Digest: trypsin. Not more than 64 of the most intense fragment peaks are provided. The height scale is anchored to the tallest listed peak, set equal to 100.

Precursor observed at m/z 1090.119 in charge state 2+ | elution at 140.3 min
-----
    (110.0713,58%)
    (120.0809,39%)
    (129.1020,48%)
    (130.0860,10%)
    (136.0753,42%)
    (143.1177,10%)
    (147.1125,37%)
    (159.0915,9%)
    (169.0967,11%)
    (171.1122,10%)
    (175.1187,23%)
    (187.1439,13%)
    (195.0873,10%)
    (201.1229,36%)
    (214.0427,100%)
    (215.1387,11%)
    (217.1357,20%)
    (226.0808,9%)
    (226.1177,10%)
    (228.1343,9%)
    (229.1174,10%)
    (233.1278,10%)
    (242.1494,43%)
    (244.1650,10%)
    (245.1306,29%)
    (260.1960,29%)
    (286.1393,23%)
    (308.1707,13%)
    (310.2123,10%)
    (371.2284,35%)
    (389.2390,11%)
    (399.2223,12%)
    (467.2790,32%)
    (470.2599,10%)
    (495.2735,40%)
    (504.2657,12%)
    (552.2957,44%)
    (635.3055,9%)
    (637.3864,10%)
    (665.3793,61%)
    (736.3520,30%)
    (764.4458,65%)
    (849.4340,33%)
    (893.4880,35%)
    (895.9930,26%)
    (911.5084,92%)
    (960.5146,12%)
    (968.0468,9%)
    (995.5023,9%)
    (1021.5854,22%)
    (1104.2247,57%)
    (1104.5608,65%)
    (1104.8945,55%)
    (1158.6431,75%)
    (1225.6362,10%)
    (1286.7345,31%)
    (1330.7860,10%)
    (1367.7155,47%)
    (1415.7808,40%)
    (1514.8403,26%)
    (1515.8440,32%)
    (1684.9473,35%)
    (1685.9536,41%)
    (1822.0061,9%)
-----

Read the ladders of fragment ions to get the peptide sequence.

The precursor at m/z 1090.119, charge 2+, has a neutral mass of 2178.223 Da.

y-ion series, C-terminus onward, starting at 19.018 (water plus a proton):
y1 147.1125: +128.0947 = K
y2 260.1960: +113.0835 = L/I
y3 389.2390: +129.0430 = E
y4 504.2657: +115.0267 = D
y5 635.3055: +131.0398 = M
y6 736.3520: +101.0465 = T
y7 849.4340: +113.0820 = L/I
y 1158.6431: +309.2091 = a gap, not read here
y 1286.7345: +128.0914 = K
y 1415.7808: +129.0463 = E
y 1514.8403: +99.0595 = V
y 1684.9473: +170.1070 = a gap that could be A + V, or G + L/I
y 1822.0061: +137.0588 = H
Last y ion to MH+: 357.22 = a gap, not read here

We read the b series from the N-terminus, starting from a proton (1.007):
b2 245.1306: +244.1233 = a gap that could be F + P, or L/I + M
b4 495.2735: +250.1429 = a gap that could be H + L/I
b5 552.2957: +57.0222 = G
b6 665.3793: +113.0836 = L/I
b7 764.4458: +99.0665 = V
b8 893.4880: +129.0422 = E
b9 1021.5854: +128.0974 = K
b 1330.7860: +309.2006 = a gap, not read here

Between the cleavages of b 245.1306 and y 1822.0061, by the precursor mass: 113.10 = L/I

From these steps alone: <gap 244.1233>LHGLVEK<gap 309.2006>LTMDELK. Read L as L or I.

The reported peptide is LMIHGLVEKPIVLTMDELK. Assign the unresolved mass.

244.1233 = LM (calculated 244.125)
309.2006 = PIV (calculated 309.205)
Peptide mass: 2178.216 Da (calculated).

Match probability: 99%
Annotated peaks:
147.1125  y1
260.1960  y2
389.2390  y3
504.2657  y4
635.3055  y5
736.3520  y6
849.4340  y7
1158.6431  y10
1286.7345  y11
1415.7808  y12
1514.8403  y13
1684.9473  y15
1822.0061  y16
911.5084  y16^2+
968.0468  y17^2+
245.1306  b2
495.2735  b4
552.2957  b5
665.3793  b6
764.4458  b7
893.4880  b8
1021.5854  b9
1330.7860  b12
895.9930  b16^2+
960.5146  b17^2+
129.1020  y1-18
130.0860  y1-17
371.2284  y3-18
217.1357  a2
467.2790  a4
637.3864  a6
143.1177  internal GL-28
171.1122  internal GL
187.1439  internal LT-28
195.0873  internal HG
201.1229  internal VE-28
215.1387  internal LT
229.1174  internal VE
308.1707  internal IHG
310.2123  internal PIV
399.2223  internal GLVE
110.0713  immonium H
1515.8440  y13 M+1
1685.9536  y15 M+1